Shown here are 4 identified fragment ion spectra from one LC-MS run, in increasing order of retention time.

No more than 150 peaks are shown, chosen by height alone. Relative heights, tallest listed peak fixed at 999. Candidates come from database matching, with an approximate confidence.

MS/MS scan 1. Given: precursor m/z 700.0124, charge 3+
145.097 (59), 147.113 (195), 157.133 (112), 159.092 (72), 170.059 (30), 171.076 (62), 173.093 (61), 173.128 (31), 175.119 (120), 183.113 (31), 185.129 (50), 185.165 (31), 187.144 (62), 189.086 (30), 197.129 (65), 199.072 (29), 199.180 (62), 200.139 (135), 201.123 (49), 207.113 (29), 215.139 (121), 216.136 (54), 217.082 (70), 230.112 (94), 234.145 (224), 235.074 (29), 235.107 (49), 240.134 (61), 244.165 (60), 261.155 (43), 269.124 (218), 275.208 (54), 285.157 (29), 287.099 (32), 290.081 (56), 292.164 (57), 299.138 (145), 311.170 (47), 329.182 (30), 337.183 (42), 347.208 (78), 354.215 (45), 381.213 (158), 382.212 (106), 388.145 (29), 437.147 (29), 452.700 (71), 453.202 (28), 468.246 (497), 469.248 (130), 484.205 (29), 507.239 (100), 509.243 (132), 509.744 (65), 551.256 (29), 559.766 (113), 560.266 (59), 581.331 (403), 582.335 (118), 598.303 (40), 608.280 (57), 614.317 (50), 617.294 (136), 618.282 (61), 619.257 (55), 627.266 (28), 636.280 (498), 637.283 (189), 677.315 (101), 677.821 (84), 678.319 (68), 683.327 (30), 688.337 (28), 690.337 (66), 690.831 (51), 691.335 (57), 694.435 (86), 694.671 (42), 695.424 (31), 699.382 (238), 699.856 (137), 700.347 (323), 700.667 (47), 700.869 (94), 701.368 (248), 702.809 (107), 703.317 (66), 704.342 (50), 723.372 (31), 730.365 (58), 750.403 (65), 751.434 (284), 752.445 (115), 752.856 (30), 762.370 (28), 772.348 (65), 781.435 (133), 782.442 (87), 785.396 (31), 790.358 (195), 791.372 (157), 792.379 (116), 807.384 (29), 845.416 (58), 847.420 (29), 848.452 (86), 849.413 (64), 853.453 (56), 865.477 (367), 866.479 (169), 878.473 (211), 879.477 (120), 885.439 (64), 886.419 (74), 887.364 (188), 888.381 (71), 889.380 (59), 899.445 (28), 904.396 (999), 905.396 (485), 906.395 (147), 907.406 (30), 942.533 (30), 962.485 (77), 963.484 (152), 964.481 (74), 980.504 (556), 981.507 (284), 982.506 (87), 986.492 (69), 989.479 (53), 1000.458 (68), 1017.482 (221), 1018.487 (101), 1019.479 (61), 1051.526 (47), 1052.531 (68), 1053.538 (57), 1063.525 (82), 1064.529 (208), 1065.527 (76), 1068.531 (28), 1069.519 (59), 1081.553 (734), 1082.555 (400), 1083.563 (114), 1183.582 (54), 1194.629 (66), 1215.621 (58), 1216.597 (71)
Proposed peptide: KAFC[Carbamidomethyl]EPGNITDNGLLSFSK
Posterior probability: 0.99
Molecular formula: C92H144N24O30S; Mass error: -2.2 ppm; Backbone bonds with an ion: 16 of 18
Fragment ions: 904.396: b8+ | 1081.553: y10+ | 980.504: y9+ | 636.280: b5+ | 468.246: y4+ | 905.396: b8+ iso1 | 581.331: y5+ | 1082.555: y10+ iso1 | 865.477: y8+ | 751.434: y7+ | 981.507: y9+ iso1 | 234.145: y2+ | 1017.482: b9+ | 269.124: int(PGN) | 1064.529: y10-NH3+ | 147.113: y1+ | 790.358: b7+ | 637.283: b5+ iso1 | 887.364: b8-NH3+ | 866.479: y8+ iso1 | 381.213: y3+ | 963.484: y9-NH3+ | 906.395: b8+ iso2 | 200.139: b2+ | 509.243: b9++ | 469.248: y4+ iso1 | 215.139: int(IT) | 582.335: y5+ iso1 | 1083.563: y10+ iso2 | 559.766: b10++ | 702.809: b13++ | 1018.487: b9+ iso1 | 507.239: b4+ | 982.506: y9+ iso2 | 848.452: y8-NH3+ | 347.208: b3+ | 962.485: y9-H2O+ | 1065.527: y10-NH3+ iso1 | 964.481: y9-NH3+ iso1 | 452.700: b8++ | 217.082: int(TD) | 1000.458: b9-NH3+ | 1194.629: y11+ | 772.348: b7-H2O+ | 509.744: b9++ iso1 | 197.129: int(IT-H2O) | 187.144: int(IT-CO) | 560.266: b10++ iso1 | 608.280: b11-H2O++ | 290.081: int(C[Carbamidomethyl]E) | 619.257: b5-NH3+ | 216.136: y2-H2O+ | 201.123: int(LS) | 235.107: int(SF) | 311.170: int(NIT-H2O) | 287.099: int(DNG) | 173.128: int(LS-CO) | 183.113: b2-NH3+ | 723.372: y14-NH3++ | 907.406: b8+ iso3 | 329.182: int(NIT) | 189.086: int(TD-CO) | 285.157: int(GNI) | 551.256: b10-NH3++ | 207.113: int(SF-CO) | 437.147: int(FC[Carbamidomethyl]E) | 807.384: b15-NH3++ | 388.145: int(TDNG) | 199.072: int(TD-H2O) | 453.202: b8++ iso1

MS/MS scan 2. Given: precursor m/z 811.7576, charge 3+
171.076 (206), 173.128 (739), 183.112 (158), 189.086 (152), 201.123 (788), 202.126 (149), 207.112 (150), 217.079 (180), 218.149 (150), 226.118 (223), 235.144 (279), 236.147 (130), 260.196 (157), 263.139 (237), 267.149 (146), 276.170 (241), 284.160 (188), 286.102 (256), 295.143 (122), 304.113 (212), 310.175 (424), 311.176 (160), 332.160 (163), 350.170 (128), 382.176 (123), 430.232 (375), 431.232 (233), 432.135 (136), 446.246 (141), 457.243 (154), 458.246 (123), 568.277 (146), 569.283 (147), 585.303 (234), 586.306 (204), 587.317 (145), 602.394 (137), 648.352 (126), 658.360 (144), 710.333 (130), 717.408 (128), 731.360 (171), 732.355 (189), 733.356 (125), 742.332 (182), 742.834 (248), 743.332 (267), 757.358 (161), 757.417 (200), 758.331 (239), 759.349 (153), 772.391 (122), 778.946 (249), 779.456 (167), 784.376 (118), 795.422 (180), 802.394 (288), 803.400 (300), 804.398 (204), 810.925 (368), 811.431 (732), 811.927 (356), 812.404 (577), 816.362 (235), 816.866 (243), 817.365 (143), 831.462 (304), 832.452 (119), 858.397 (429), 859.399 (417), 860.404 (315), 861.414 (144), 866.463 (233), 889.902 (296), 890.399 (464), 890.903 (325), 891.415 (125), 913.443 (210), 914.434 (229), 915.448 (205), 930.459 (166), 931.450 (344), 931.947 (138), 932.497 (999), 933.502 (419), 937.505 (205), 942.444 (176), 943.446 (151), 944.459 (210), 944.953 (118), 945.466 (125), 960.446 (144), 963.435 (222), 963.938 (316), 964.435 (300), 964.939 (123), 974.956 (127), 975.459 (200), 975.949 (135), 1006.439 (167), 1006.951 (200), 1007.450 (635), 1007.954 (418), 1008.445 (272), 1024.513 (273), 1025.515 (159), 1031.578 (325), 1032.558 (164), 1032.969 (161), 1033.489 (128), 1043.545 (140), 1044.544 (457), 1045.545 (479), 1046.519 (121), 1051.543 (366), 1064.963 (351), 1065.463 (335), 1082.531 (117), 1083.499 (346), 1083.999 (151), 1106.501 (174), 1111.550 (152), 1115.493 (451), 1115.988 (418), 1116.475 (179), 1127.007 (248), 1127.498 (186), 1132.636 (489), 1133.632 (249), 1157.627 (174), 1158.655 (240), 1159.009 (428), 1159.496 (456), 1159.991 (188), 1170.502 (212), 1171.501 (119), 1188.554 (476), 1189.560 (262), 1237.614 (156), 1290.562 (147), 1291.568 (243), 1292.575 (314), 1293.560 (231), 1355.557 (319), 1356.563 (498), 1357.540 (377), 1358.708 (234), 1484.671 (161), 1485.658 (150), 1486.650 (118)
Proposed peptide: GLDKLMVSGDGDITVTNDGATILK
Posterior probability: 0.90
Molecular formula: C103H177N27O38S; Mass error: +1.7 ppm; Backbone bonds with an ion: 10 of 23
Fragment ions: 932.497: y9+ | 1132.636: y11+ | 1188.554: b12+ | 933.502: y9+ iso1 | 1031.578: y10+ | 831.462: y8+ | 1189.560: b12+ iso1 | 1133.632: y11+ iso1 | 757.417: b7+ | 260.196: y2+ | 658.360: b6+ | 602.394: y6+ | 717.408: y7+

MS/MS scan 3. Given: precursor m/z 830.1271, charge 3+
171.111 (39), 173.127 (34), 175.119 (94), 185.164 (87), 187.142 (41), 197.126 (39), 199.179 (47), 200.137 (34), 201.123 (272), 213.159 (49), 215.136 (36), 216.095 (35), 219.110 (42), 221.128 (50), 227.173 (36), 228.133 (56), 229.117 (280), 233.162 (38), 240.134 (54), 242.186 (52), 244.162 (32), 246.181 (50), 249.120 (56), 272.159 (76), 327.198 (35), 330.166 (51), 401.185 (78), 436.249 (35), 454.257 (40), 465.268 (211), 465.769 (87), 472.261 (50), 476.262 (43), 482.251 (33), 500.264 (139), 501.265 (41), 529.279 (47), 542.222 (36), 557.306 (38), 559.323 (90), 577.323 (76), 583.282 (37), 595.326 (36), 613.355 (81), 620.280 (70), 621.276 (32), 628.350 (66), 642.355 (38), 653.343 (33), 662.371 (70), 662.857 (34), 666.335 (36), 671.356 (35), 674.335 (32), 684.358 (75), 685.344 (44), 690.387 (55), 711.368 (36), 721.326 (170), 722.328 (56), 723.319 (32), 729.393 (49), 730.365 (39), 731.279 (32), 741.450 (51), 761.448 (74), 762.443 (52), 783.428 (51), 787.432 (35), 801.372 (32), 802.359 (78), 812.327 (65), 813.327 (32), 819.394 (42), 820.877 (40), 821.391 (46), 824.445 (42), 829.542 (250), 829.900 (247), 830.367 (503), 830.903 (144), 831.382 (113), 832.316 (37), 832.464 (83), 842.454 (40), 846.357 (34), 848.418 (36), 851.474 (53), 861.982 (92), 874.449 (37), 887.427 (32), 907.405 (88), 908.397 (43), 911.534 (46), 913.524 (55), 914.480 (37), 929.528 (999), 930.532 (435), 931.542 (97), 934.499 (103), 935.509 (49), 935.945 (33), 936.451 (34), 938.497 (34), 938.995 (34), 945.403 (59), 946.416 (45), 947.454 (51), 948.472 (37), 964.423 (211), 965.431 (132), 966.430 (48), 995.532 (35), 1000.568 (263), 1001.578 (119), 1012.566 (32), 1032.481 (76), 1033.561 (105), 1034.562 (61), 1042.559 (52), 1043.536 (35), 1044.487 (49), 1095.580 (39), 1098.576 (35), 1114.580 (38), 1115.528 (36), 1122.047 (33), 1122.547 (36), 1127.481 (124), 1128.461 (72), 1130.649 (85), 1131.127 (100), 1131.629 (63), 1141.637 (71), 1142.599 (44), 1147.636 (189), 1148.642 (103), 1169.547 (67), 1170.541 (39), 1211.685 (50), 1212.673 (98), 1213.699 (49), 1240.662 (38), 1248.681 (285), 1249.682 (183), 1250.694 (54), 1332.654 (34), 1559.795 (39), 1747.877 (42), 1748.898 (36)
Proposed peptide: VETGILKPGM[Oxidation]VVTFAPAALTTEVK
Posterior probability: 0.99
Molecular formula: C113H190N26O34S; Mass error: -2.6 ppm; Backbone bonds with an ion: 13 of 23
Fragment ions: 929.528: y9+ | 930.532: y9+ iso1 | 1248.681: y12+ | 229.117: b2+ | 201.123: a2+ | 1000.568: y10+ | 465.268: y9++ | 1147.636: y11+ | 1249.682: y12+ iso1 | 1001.578: y10+ iso1 | 1148.642: y11+ iso1 | 931.542: y9+ iso2 | 465.769: y9++ iso1 | 613.355: b6+ | 401.185: int(PGM[Oxidation]V) | 577.323: y5+ | 272.159: int(TGI) | 761.448: y7+ | 1141.637: b11+ | 662.371: b13-H2O++ | 1250.694: y12+ iso2 | 240.134: int(APA) | 1042.559: b10+ | 242.186: int(LK) | 330.166: b3+ | 741.450: b7+ | 246.181: y2+ | 824.445: prec-NH3+++ | 171.111: int(GI) | 662.857: b13-NH3++
Probable co-eluting peptide: LVDSPC[Carbamidomethyl]C[Carbamidomethyl]IVTSQYGWTANMER, 3+, precursor 829.71. Ions: 175.119: y1+ | 213.159: b2+ | 620.280: y5+ | 721.326: y6+ | 907.405: y7+ | 964.423: y8+ | 1044.487: b9+

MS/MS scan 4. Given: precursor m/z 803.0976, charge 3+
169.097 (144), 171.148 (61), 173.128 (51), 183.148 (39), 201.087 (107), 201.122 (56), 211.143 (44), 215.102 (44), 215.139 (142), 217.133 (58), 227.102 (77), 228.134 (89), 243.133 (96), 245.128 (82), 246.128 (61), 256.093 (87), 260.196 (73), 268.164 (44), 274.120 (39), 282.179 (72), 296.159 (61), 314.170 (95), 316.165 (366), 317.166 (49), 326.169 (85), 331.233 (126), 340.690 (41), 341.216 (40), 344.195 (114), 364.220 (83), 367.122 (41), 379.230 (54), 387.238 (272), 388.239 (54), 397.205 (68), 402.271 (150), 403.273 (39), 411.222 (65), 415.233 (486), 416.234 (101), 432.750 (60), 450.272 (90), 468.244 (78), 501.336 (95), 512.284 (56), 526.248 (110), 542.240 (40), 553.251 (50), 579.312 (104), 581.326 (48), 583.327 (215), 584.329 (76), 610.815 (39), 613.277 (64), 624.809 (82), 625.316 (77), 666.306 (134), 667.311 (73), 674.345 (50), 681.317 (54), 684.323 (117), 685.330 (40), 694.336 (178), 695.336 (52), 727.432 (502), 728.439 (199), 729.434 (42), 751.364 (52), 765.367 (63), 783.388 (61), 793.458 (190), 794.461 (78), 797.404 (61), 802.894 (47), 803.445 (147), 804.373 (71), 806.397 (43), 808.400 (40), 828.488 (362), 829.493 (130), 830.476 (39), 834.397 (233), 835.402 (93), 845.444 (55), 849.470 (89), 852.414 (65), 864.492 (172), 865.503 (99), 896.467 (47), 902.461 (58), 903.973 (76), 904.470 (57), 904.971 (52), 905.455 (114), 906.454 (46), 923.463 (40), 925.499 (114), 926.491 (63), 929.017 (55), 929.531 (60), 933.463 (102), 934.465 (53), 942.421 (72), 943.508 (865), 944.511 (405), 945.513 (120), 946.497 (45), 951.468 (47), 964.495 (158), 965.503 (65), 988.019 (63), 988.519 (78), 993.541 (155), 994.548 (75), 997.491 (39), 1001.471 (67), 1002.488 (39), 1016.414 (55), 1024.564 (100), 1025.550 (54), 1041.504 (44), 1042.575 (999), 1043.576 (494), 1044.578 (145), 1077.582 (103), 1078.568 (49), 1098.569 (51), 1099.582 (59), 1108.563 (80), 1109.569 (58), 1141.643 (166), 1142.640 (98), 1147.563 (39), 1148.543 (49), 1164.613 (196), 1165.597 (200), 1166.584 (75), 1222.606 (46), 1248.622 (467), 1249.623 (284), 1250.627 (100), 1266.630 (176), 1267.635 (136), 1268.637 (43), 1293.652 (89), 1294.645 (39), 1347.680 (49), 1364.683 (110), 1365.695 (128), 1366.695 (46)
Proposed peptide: APFVPAPLAEDGTVVDTPEVAALK
Posterior probability: 0.98
Molecular formula: C110H175N25O35; Mass error: +1.1 ppm; Backbone bonds with an ion: 17 of 23
Fragment ions: 1042.575: y10+ | 943.508: y9+ | 727.432: y7+ | 1043.576: y10+ iso1 | 415.233: b4+ | 1248.622: b13-H2O+ | 944.511: y9+ iso1 | 316.165: b3+ | 1249.623: b13-H2O+ iso1 | 387.238: a4+ | 583.327: b6+ | 728.439: y7+ iso1 | 793.458: b8+ | 1266.630: b13+ | 864.492: b9+ | 1141.643: y11+ | 993.541: b10+ | 402.271: y4+ | 1044.578: y10+ iso2 | 169.097: b2+ | 1267.635: b13+ iso1 | 1365.695: b14+ | 331.233: y3+ | 945.513: y9+ iso2 | 344.195: int(PFV) | 925.499: y9-H2O+ | 526.248: int(PLAED) | 201.087: int(AE) | 579.312: int(PAPLAE) | 416.234: b4+ iso1 | 1250.627: b13-H2O+ iso2 | 1024.564: y10-H2O+ | 865.503: b9+ iso1 | 1142.640: y11+ iso1 | 314.170: int(LAE) | 501.336: y5+ | 450.272: int(PAPLA) | 326.169: int(PEV) | 364.220: y7++ | 245.128: int(PF) | 1108.563: b11+ | 988.519: y20-H2O++ iso1 | 794.461: b8+ iso1 | 468.244: int(PEVAA) | 227.102: int(PE) | 584.329: b6+ iso1 | 903.973: y18-H2O++ | 994.548: b10+ iso1 | 260.196: y2+ | 282.179: int(APL) | 397.205: int(PEVA) | 411.222: int(PLAE) | 988.019: y20-H2O++ | 296.159: int(LAE-H2O) | 1109.569: b11+ iso1 | 217.133: int(PF-CO) | 904.470: y18-H2O++ iso1 | 512.284: b5+ | 201.122: int(TV) | 1025.550: y10-NH3+ | 379.230: int(PAPL) | 388.239: a4+ iso1 | 904.971: y18-H2O++ iso2 | 173.128: int(TV-CO) | 317.166: b3+ iso1 | 1347.680: b14-H2O+ | 581.326: int(PEVAAL) | 1366.695: b14+ iso1 | 215.102: int(VD) | 268.164: int(VPA) | 211.143: int(PL) | 1268.637: b13+ iso2 | 183.148: int(PL-CO) | 403.273: y4+ iso1

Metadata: organism=Nasonia vitripennis. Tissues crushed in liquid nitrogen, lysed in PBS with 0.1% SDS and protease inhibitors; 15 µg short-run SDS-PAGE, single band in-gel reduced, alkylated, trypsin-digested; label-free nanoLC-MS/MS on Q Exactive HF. Digestion enzyme: trypsin. The instrument was Q Exactive HF.